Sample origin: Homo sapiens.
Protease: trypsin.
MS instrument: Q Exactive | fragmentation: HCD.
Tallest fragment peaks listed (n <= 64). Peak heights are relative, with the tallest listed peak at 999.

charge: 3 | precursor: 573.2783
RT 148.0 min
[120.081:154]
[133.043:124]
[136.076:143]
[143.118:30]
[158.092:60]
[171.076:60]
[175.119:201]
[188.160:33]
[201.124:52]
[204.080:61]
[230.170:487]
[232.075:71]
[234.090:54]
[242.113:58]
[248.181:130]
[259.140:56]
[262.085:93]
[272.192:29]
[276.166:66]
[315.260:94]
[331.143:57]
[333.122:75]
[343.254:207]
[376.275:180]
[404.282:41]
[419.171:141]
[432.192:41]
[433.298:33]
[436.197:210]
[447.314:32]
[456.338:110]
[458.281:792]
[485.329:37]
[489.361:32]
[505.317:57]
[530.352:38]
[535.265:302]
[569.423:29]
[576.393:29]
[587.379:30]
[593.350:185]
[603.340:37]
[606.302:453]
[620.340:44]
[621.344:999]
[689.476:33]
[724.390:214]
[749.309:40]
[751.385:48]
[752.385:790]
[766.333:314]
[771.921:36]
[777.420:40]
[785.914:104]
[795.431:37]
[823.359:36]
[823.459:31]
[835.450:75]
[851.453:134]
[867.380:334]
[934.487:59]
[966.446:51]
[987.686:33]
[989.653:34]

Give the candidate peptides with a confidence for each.
- [TMT6plex]-LDYMVTC[Carbamidomethyl]AVC[Carbamidomethyl]TR 99%

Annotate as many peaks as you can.
175.119 is y1 | 276.166 is y2 | 436.197 is y3 | 535.265 is y4 | 606.302 is y5 | 766.333 is y6 | 867.380 is y7 | 966.446 is y8 | 343.254 is b1 | 458.281 is b2 | 621.344 is b3 | 752.385 is b4 | 851.453 is b5 | 158.092 is y1-NH3 | 259.140 is y2-NH3 | 419.171 is y3-NH3 | 749.309 is y6-NH3 | 934.487 is b6-H2O | 315.260 is a1 | 593.350 is a3 | 724.390 is a4 | 823.459 is a5 | 201.124 is VT internal | 204.080 is C[Carbamidomethyl]A-CO internal | 232.075 is C[Carbamidomethyl]A internal | 234.090 is TC[Carbamidomethyl]-CO internal | 262.085 is TC[Carbamidomethyl] internal | 331.143 is C[Carbamidomethyl]AV internal | 333.122 is TC[Carbamidomethyl]A internal | 432.192 is VTC[Carbamidomethyl]A internal | 133.043 is imm C(cam) | 136.076 is imm Y | 230.170 is intact tag